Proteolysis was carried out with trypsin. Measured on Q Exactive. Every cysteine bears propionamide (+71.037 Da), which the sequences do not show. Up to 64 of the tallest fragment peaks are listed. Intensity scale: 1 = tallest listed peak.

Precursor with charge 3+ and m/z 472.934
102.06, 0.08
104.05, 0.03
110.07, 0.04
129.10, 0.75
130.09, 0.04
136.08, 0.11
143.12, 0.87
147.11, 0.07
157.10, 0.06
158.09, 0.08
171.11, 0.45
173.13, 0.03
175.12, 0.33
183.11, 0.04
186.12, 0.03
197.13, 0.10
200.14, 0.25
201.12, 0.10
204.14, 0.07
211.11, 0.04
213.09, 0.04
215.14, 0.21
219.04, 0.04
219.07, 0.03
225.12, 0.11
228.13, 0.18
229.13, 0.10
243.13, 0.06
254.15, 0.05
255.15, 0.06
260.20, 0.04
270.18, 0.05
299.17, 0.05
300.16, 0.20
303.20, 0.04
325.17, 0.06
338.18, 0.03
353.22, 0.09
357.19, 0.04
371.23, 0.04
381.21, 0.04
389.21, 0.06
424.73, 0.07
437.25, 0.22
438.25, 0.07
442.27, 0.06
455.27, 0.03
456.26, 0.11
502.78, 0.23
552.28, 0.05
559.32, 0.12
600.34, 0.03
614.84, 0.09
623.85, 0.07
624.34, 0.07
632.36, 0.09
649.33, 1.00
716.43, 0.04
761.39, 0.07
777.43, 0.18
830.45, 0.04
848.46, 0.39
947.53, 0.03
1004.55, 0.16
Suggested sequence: AVELGVAKPDVYR [very high]
Mods: none
Matched intensity: 80%
Bond coverage: 11 of 12
Observed mass: 1415.780 Da
Order taken from the database: A1-V2
Annotated peaks:
102.06, 0.08 (Imm-E)
104.05, 0.03 (unknown)
110.07, 0.04 (unknown)
129.10, 0.75 (internal-GV-CO)
130.09, 0.04 (unknown)
136.08, 0.11 (Imm-Y)
143.12, 0.87 (a2+)
147.11, 0.07 (unknown)
157.10, 0.06 (internal-GV)
158.09, 0.08 (y1-NH3+)
171.11, 0.45 (b2+)
173.13, 0.03 (unknown)
175.12, 0.33 (y1+)
183.11, 0.04 (unknown)
186.12, 0.03 (unknown)
197.13, 0.10 (unknown)
200.14, 0.25 (internal-AK)
201.12, 0.10 (unknown)
204.14, 0.07 (unknown)
211.11, 0.04 (unknown)
213.09, 0.04 (internal-PD)
215.14, 0.21 (internal-EL-CO)
219.04, 0.04 (unknown)
219.07, 0.03 (unknown)
225.12, 0.11 (internal-EL-H2O)
228.13, 0.18 (internal-GVA)
229.13, 0.10 (unknown)
243.13, 0.06 (internal-EL)
254.15, 0.05 (unknown)
255.15, 0.06 (unknown)
260.20, 0.04 (unknown)
270.18, 0.05 (internal-LGV)
299.17, 0.05 (unknown)
300.16, 0.20 (b3+)
303.20, 0.04 (unknown)
325.17, 0.06 (y5++)
338.18, 0.03 (y2+)
353.22, 0.09 (unknown)
357.19, 0.04 (unknown)
371.23, 0.04 (unknown)
381.21, 0.04 (unknown)
389.21, 0.06 (y6++)
424.73, 0.07 (y7++)
437.25, 0.22 (y3+)
438.25, 0.07 (unknown)
442.27, 0.06 (unknown)
455.27, 0.03 (unknown)
456.26, 0.11 (unknown)
502.78, 0.23 (y9++)
552.28, 0.05 (y4+)
559.32, 0.12 (y10++)
600.34, 0.03 (unknown)
614.84, 0.09 (y11-H2O++)
623.85, 0.07 (y11++)
624.34, 0.07 (y11++ 13C)
632.36, 0.09 (unknown)
649.33, 1.00 (y5+)
716.43, 0.04 (unknown)
761.39, 0.07 (unknown)
777.43, 0.18 (y6+)
830.45, 0.04 (y7-H2O+)
848.46, 0.39 (y7+)
947.53, 0.03 (y8+)
1004.55, 0.16 (y9+)